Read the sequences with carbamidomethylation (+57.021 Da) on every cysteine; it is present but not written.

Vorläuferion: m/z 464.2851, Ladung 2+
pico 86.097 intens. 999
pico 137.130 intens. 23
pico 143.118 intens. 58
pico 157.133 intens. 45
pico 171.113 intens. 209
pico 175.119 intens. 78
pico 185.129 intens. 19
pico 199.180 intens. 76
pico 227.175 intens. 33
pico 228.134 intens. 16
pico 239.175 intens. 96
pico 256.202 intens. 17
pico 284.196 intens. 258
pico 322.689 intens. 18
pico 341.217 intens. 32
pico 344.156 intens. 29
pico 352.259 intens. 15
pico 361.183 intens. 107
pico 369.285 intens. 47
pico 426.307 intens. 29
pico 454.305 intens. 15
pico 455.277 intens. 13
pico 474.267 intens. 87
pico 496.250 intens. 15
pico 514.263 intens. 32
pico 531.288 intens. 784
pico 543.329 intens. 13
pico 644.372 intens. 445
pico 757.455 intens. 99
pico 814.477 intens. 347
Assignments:
86.097	immonium L/I
143.118	a2
171.113	b2
175.119	y1
199.180	LL-CO internal
227.175	LL internal
228.134	GLG internal
256.202	a3
284.196	b3
322.689	y6++
341.217	GLLG internal
344.156	y3-NH3
361.183	y3
426.307	a5
454.305	b5
455.277	p-H2O++
474.267	y4
514.263	y5-NH3
531.288	y5
644.372	y6
757.455	y7
814.477	y8
Peptide matches:
  IGLLGLGER, probability 99%
Modified residues: none
Calculated monoisotopic mass: 926.5549 Da
Explained intensity: 93%
Bond coverage: 7 of 8
Protein match: 5'-nucleotidase (SMACR_07294, A0A8S8ZNS7)
Protein positions: 176-184
Species: Sordaria macrospora
Order taken from the database: G7-E8

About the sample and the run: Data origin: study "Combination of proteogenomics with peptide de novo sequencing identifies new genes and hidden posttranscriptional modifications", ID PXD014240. This sample is of Sordaria macrospora origin. Sample conditions: strain: R19027 (wild type); genotype: wild type; genome: PRJNA391581; material: mycelium; time: 7 days; medium: BMM liquid medium; method: trypsin digestion, pH 8. The protease here was trypsin.